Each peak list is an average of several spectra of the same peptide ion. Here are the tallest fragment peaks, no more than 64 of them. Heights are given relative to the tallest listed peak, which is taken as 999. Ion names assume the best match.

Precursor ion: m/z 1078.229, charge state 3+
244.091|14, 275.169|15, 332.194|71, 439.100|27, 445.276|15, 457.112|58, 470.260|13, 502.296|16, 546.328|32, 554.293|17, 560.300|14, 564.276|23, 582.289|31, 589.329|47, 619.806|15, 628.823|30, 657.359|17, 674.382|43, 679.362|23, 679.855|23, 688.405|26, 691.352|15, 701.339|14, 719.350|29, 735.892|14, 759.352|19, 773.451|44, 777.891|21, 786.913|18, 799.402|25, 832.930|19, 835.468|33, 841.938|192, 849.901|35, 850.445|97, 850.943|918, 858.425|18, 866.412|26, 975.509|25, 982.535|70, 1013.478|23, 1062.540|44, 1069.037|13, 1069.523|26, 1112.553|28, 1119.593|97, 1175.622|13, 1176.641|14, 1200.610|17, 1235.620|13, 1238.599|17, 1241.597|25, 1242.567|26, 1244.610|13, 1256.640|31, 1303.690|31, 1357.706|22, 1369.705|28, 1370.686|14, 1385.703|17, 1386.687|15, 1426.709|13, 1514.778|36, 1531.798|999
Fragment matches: y3 +NAK (332.194); y4 +L (445.276); y5 +T (546.328); y6 +Q (674.382); y7 +V (773.451); y9 +SD (975.509); y10 +S (1062.540); y11 +L (1175.622); y12 +Q (1303.690); y14 +ID (1531.798); y6-17 (657.359); y13-17^2+ (701.339); y14-17 (1514.778); b15-18 (1369.705); b28-18^2+ (1385.703); int IDQL (470.260); y11 isotope (1176.641)
Rank 1: GAVILGSTLLAGC(+57.02)SSN(+0.98)AKIDQLSSDVQTLNAK (0.90)
Mods: carbamidomethylation on C13 and deamidation on N16 | Calculated mass: 3231.6657 Da | From protein: Major outer membrane lipoprotein Lpp (lpp, P69776) | Order not shown by the fragments: G1-K18, I19-D20, S24-D25, N30-K32

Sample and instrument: The sample originates from Escherichia coli. The fragmentation method was HCD.